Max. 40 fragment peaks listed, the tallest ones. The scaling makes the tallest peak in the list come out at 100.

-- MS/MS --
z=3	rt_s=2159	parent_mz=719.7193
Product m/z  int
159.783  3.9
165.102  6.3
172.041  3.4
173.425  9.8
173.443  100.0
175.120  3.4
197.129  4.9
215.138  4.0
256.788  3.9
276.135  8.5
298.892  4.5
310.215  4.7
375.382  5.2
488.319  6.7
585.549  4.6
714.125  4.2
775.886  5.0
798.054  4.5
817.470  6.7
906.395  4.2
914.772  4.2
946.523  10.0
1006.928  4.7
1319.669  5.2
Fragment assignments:
y1	175.120
y4	488.319
y7	817.470
y8	946.523
b2	276.135
Candidate peptides: {"FQPVIAEEPTVEDTISILR": "fairly high"}
PTMs: none
Mass error: -0.2 ppm
Explained intensity: 16%
Backbone bonds with an ion: 5 of 18
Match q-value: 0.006
Species: Clostridioides difficile
Order not shown by the fragments: F1-Q2, P3-V11, D13-I15, S16-L18

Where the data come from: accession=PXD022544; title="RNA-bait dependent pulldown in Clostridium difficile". The sample under study is from Clostridioides difficile 630. Conditions of this sample: strain: 630; material: cell lysate; extract: RNA-bait pull-down eluate (streptavidin beads). The protease used was trypsin. Fragmentation by HCD; spectra measured on Orbitrap Fusion.